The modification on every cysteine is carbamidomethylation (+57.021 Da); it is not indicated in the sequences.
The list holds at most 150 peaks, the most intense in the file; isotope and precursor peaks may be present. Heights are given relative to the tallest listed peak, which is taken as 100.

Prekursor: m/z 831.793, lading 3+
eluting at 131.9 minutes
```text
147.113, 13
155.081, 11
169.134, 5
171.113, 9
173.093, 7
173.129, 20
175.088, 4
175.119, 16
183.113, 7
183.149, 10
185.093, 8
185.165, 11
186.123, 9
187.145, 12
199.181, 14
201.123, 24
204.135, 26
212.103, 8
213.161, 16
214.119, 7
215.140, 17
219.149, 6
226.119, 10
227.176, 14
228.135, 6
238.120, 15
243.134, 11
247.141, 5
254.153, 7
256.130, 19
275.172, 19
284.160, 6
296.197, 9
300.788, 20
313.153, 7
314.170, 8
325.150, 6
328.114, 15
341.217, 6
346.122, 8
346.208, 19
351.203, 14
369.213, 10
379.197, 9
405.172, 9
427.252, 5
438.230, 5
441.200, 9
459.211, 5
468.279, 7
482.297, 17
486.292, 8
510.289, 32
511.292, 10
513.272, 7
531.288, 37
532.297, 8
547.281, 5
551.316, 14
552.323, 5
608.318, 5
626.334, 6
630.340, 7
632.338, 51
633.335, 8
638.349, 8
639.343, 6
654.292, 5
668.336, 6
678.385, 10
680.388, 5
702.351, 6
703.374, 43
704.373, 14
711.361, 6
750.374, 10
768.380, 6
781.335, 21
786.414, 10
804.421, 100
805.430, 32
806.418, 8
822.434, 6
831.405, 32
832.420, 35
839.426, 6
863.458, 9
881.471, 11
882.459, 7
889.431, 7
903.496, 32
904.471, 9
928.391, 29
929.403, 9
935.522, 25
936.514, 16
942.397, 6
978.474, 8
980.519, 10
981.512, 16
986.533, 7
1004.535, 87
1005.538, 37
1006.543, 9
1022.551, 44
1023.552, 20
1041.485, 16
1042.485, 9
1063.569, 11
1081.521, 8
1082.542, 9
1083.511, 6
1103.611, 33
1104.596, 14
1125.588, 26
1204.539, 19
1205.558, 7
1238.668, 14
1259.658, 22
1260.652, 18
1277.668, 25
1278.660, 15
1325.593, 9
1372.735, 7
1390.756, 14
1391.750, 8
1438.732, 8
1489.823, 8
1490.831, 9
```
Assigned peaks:
ion	m/z
y1	147.113
int(GP)	155.081
int(GI)	171.113
int(TA)	173.093
int(IS-CO)	173.129
int(IS-H2O)	183.113
int(SP)	185.093
int(LV-CO)	185.165
y2-H2O	186.123
int(IS)	201.123
y2	204.135
int(LV)	213.161
a2	215.140
int(PAS-H2O)	238.120
b2	243.134
int(PAS)	256.130
y3	275.172
int(PASG)	313.153
y4	346.208
int(LPAS)	369.213
b4-H2O	379.197
int(PGTLV)	468.279
a5	482.297
b5	510.289
b5 M+1	511.292
y6	531.288
y7	632.338
b7	678.385
y8	703.374
y8 M+1	704.373
y9-H2O	786.414
y9	804.421
y9 M+1	805.430
b9	822.434
y10	903.496
b10	935.522
y11-H2O	986.533
y11	1004.535
y11 M+1	1005.538
y11 M+2	1006.543
b11	1022.551
b11 M+1	1023.552
y12	1103.611
b14-H2O	1259.658
b14-H2O M+1	1260.652
b14	1277.668
b15-H2O	1372.735
b15	1390.756
b15 M+1	1391.750
b16	1489.823
b16 M+1	1490.831
Rank 1: LEGPLPASGISPGTLVTVTATGQAAGK
ID confidence: very high
Formula: C109H185N29O37
Intensity explained: 57%
Backbone bonds with an ion: 18 of 26
Order taken from the database: L1-E2, G3-L5, P6-A7, S8-G9, P12-T14, G22-Q23
Another precursor seems to contribute: DETLYIFPSDFCR, 2+, precursor 831.88. Ions: y1 175.119, b3 346.122, b4 459.211, y6 781.335, y8 1041.485, y9 1204.539

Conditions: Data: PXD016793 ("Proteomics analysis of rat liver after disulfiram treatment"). The sample was sourced from Rattus norvegicus. Experimental condition: strain: Sprague-Dawley; material: liver; treatment: none (standard diet alone); dose: 0 mg/kg body weight; medium: standard diet; time: 12 weeks. Digestion was done with trypsin. Spectra from Q Exactive, fragmentation method HCD.